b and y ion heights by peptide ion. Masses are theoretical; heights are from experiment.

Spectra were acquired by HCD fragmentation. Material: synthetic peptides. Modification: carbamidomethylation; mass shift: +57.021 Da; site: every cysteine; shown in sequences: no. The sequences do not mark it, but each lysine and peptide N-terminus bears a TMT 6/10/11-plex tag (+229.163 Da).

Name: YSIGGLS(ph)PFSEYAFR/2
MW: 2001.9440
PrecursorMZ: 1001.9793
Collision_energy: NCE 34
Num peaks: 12
175.119 410 y1
322.187 100 y2
393.234 659 b1
480.266 609 b2
556.288 300 y4
593.350 330 b3
650.371 220 b4
685.330 60 y5
707.393 260 b5
772.362 90 y6
820.477 230 b6
1016.484 999 y8

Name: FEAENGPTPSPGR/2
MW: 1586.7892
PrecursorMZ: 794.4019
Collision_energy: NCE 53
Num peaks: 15
175.119 623 y1
232.140 65 y2
329.193 363 y3
356.193 117 y7 2+
377.239 661 b1
416.225 65 y4
506.281 999 b2
513.278 208 y5
577.318 441 b3
706.361 402 b4
711.378 26 y7
768.400 39 y8
820.404 272 b5
877.425 182 b6
882.443 39 y9

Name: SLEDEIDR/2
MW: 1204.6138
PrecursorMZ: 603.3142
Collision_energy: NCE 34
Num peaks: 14
175.119 999 y1
290.146 50 y2
317.202 140 b1
403.230 230 y3
430.286 80 b2
532.273 619 y4
559.329 200 b3
647.299 110 y5
674.356 719 b4
776.342 50 y6
803.398 440 b5
889.426 80 y7
916.482 120 b6
1031.509 440 b7